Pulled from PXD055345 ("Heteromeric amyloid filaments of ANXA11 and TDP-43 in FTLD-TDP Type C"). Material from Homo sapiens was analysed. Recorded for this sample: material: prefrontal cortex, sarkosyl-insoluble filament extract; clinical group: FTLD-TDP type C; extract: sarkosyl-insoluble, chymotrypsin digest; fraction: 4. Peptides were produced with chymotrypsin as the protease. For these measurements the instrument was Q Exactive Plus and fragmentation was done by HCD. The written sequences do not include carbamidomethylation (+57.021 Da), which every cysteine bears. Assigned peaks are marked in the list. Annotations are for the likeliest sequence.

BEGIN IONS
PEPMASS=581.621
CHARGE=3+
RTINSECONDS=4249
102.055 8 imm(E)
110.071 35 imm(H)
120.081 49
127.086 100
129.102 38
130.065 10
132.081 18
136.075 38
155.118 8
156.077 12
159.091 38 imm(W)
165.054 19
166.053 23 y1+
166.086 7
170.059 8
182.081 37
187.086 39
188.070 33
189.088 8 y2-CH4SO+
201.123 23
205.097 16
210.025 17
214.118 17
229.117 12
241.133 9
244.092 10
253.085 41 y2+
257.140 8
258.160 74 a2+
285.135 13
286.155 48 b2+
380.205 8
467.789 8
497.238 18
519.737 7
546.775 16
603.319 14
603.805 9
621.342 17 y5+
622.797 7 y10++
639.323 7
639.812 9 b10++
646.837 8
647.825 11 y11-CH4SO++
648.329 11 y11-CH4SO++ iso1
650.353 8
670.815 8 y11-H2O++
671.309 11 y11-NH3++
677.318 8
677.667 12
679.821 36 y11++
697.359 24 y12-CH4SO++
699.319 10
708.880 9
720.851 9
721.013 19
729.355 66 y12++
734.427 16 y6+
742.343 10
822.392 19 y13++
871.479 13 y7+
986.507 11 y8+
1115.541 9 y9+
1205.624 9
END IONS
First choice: VWVNEEDHLRVISM(ox)
ID confidence: 99%
Mods: oxidation on M14
Explained intensity: 43%
Bonds covered: 12 of 13